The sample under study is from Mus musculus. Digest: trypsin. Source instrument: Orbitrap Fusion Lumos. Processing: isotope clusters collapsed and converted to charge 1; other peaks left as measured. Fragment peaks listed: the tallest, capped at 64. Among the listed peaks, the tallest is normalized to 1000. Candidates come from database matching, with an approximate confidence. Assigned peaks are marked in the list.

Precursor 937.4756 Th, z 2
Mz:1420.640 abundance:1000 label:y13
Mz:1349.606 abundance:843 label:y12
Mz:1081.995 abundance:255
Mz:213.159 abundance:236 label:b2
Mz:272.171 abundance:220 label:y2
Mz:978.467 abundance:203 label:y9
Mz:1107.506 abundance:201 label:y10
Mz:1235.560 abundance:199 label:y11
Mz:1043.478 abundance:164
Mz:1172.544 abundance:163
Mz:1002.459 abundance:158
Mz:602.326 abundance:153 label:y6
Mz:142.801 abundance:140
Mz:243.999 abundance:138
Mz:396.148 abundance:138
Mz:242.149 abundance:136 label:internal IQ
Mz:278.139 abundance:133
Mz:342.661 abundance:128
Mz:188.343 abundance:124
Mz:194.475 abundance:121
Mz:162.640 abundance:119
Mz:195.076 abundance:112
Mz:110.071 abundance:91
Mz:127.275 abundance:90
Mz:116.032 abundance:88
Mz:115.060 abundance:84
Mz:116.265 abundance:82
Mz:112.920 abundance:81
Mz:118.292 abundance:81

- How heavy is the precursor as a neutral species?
  The m/z less the proton mass (1.00728), all multiplied by 2, is 1872.937 Da.

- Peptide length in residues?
  17 residues.

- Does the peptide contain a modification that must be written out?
  No.

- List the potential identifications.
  {"VLIQANQEDNFGTATPR": "99%"}

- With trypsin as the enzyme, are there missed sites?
  There are none.

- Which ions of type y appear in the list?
  y2, y6, y9, y10, y11, y12 and y13.

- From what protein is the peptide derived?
  Nuclear pore complex protein Nup107 (Nup107, Q8BH74), residues 32 to 48.

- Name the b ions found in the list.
  b2.